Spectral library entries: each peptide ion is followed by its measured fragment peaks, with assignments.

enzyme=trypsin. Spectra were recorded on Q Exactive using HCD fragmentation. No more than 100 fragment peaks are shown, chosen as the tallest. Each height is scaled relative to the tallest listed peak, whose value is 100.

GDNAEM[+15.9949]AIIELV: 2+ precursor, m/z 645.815
96.816:26
96.823:16
101.071:10
102.055:41 (imm(E))
104.053:3 (imm(M))
106.050:3
118.086:69 (y1)
120.081:32
129.066:6
129.102:20
136.075:19
143.118:23
147.077:4
147.112:7
157.133:15
158.092:4
159.076:3
169.133:3
171.113:9
173.056:4 (b2)
173.128:16
175.119:22
177.102:9
183.113:3
183.150:5
185.128:8
185.164:10
186.087:8
197.128:15
198.087:10
199.180:10
201.124:15
213.086:3
215.139:41
218.856:3
219.133:3
221.128:4
223.107:22
225.123:14
226.118:4
227.175:7
229.119:4
231.170:100 (y2)
243.133:72
244.092:8
251.102:9
287.099:10 (b3)
299.172:6
332.164:12 (int(M[+15.9949]AI))
339.202:6
342.201:10 (y3-H2O)
348.121:8 (int(AEM[+15.9949]))
356.217:20 (int(IIE))
358.136:11 (b4)
360.210:9 (y3)
395.675:3
409.669:7
427.254:7 (int(AIIE))
445.250:3 (int(M[+15.9949]AII))
461.205:12 (int(EM[+15.9949]AI))
470.158:3 (b5-NH3)
473.296:3 (y4)
487.175:5 (b5)
500.184:3
500.683:8
501.178:5
532.237:3
533.203:7
574.292:11
616.206:3 (b6-H2O)
624.230:3
629.257:3
632.302:7
634.211:8 (b6)
641.252:7 (b7-CH4SO)
669.323:3
687.240:5 (b7-H2O)
688.223:15 (b7-NH3)
705.248:25 (b7)
745.389:6
754.333:11 (b8-CH4SO)
773.311:8
783.296:8
790.338:6 (a8)
800.319:15 (b8-H2O)
801.307:25 (b8-NH3)
816.422:4
818.331:51 (b8)
903.429:9 (a9)
913.411:7 (b9-H2O)
914.394:9 (b9-NH3)
925.569:10
929.360:3
930.352:9
931.410:24 (b9)
947.377:17
996.473:14
1042.437:8 (b10-H2O)
1043.423:11 (b10-NH3)
1060.460:29 (b10)
Reliability: secure

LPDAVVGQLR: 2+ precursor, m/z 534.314
74.061:4
84.045:8 (imm(Q-NH3))
84.081:10
86.097:100 (imm(L/I))
87.056:3
88.040:4 (imm(D))
96.816:3
101.071:5 (imm(Q))
102.055:8
104.053:5
110.071:4
115.087:3
120.081:41
127.087:4
129.102:20
130.086:5
136.076:41
143.118:7
147.113:11
155.081:11
157.134:10
158.092:4 (y1-NH3)
159.076:3
171.112:7
173.128:6
175.119:25 (y1)
183.112:3
183.149:14 (a2)
185.092:9
185.128:5
185.164:4
186.087:3
187.071:4
187.144:7
191.118:15
197.128:5
199.108:3
201.122:5
211.144:7 (b2)
213.087:16
215.139:8
217.136:10
218.149:3
219.113:15
226.118:3
231.113:3
243.134:4
244.165:3
245.130:3
246.156:8
249.123:5
277.117:3
283.144:10
284.123:17 (int(PDA))
286.139:3 (int(DAV))
288.203:51 (y2)
326.170:6 (b3)
355.198:7
369.211:4 (a4)
375.199:7
377.227:4
383.191:12 (int(PDAV))
397.208:9 (b4)
442.727:7
468.280:4 (a5)
473.283:24 (y4)
477.772:42 (y9 2+)
482.262:5 (int(PDAVV))
491.254:13
496.273:4 (b5)
504.240:13
511.792:5
512.294:6
515.257:3
531.322:3
543.284:4
572.350:38 (y5)
607.278:9
644.416:5
665.828:6
671.417:14 (y6)
672.316:5
704.358:4
709.323:4
735.376:5
736.324:8
742.454:14 (y7)
753.445:4
756.313:3
778.381:14
779.383:15
785.414:6
822.416:5
849.409:8
851.440:4
852.449:4
857.482:25 (y8)
877.390:4
884.447:3
954.535:8 (y9)
Reliability: secure

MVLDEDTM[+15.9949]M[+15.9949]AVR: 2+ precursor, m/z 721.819
101.072:7
104.053:9 (imm(M))
120.081:11
129.054:6
129.102:30
130.086:7
136.076:20
141.102:6
143.118:9
147.113:13
157.097:7
158.100:15
171.113:7
175.119:36 (y1)
183.113:5
185.092:7
185.165:25
199.107:6
201.087:5
201.123:7
203.121:100 (a2)
204.134:5
213.159:15
228.135:10
229.117:13
231.116:74 (b2)
240.097:5
242.149:7
260.196:5
274.187:9 (y2)
276.167:5
279.097:10
344.200:9 (b3)
345.223:5 (y3)
346.175:5
401.213:6
417.213:6
431.152:6
459.225:7 (b4)
463.216:5
476.283:6
492.260:5 (y4)
597.757:7 (y10-H2O 2+)
606.763:7 (y10 2+)
617.289:5
634.318:7
635.334:9
639.339:9
643.293:27
648.351:99
660.320:5
662.331:5
669.360:16
669.848:5
670.350:6
671.319:6
676.350:8
694.363:12
703.320:11
703.849:5
704.334:8
712.365:5
712.837:5
726.380:14
740.344:12 (y6)
742.344:5
749.372:5
760.426:5
784.467:18
791.369:10 (y7-CH4SO)
817.409:6
832.904:6
839.447:12
855.369:16 (y7)
880.371:6
920.418:12 (y8-CH4SO)
937.444:6
940.511:17
946.500:9
969.462:6
970.463:9
971.454:6
984.404:18 (y8)
985.420:8
1000.427:7
1011.555:7
1028.464:16
1030.529:6
1035.440:26 (y9-CH4SO)
1052.465:5
1060.547:7
1062.481:6
1084.515:6
1098.487:5
1099.441:38 (y9)
1101.465:10
1148.526:24 (y10-CH4SO)
1212.522:36 (y10)
1228.549:10
1295.692:30
Reliability: secure

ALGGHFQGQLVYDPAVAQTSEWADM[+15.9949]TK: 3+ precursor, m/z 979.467
213.087:8 (int(DP))
213.159:5 (int(LV))
240.170:7
248.160:9 (y2)
268.165:25 (int(PAV))
284.123:28 (int(DPA))
299.170:8 (b4)
301.149:5 (int(AQT))
339.202:12 (int(PAVA))
355.197:4
378.165:11 (y3-NH3)
383.192:10 (int(DPAV))
395.195:15 (y3)
436.229:5 (b5)
446.226:7 (y4-CH4SO)
447.184:10 (int(YDPA))
448.722:18 (b9 2+)
454.228:7
467.263:8 (int(PAVAQ))
491.262:14
496.750:6 (b10-NH3 2+)
505.264:38 (b10 2+)
510.222:33 (y4)
517.265:6
540.798:6
546.254:12
554.798:22 (b11 2+)
568.308:5 (int(PAVAQT))
581.258:29 (y5)
583.301:12 (b6)
597.758:5 (y10-H2O 2+)
617.293:6
636.329:5 (b12 2+)
683.344:4
685.335:6 (b13-NH3 2+)
693.842:19 (b13 2+)
696.359:5
703.335:7 (y6-CH4SO)
711.357:19 (b7)
712.349:8
721.343:6
742.369:14 (b14 2+)
766.857:8 (y14-H2O 2+)
767.340:39 (y6)
768.883:5 (b15-H2O 2+)
769.378:12 (b15-NH3 2+)
774.854:5
775.355:7
775.859:39 (y14 2+)
777.888:20 (b15 2+)
785.397:4
825.397:6
827.423:9 (b16 2+)
828.416:4
896.433:53 (b9)
919.415:11 (y8-CH4SO)
924.472:5
926.969:5 (b18 2+)
961.454:7
977.489:5 (b19 2+)
981.524:6 (a10)
983.410:46 (y8)
1009.519:68 (b10)
1020.460:14 (y9-CH4SO)
1066.445:5 (y9-H2O)
1084.458:57 (y9)
1091.564:5 (b11-NH3)
1108.587:75 (b11)
1131.500:7
1148.519:9 (y10-CH4SO)
1194.508:8 (y10-H2O)
1195.496:17 (y10-NH3)
1201.549:4
1202.554:10
1211.502:4
1212.516:39 (y10)
1219.556:22 (y11-CH4SO)
1248.512:5
1265.547:11 (y11-H2O)
1271.651:42 (b12)
1281.539:8
1283.554:93 (y11)
1318.624:7 (y12-CH4SO)
1368.658:4 (b13-H2O)
1369.655:6 (b13-NH3)
1382.623:23 (y12)
1386.679:100 (b13)
1453.655:8 (y13)
1486.710:13 (y14-CH4SO)
1533.693:6 (y14-NH3)
1548.699:5
1549.702:6
1550.713:40 (y14)
1554.767:14 (b15)
1653.837:13 (b16)
1654.832:15 (b16 isotope)
1665.743:12 (y15)
1724.869:9 (b17)
1726.857:4
1828.795:9 (y16)
Reliability: secure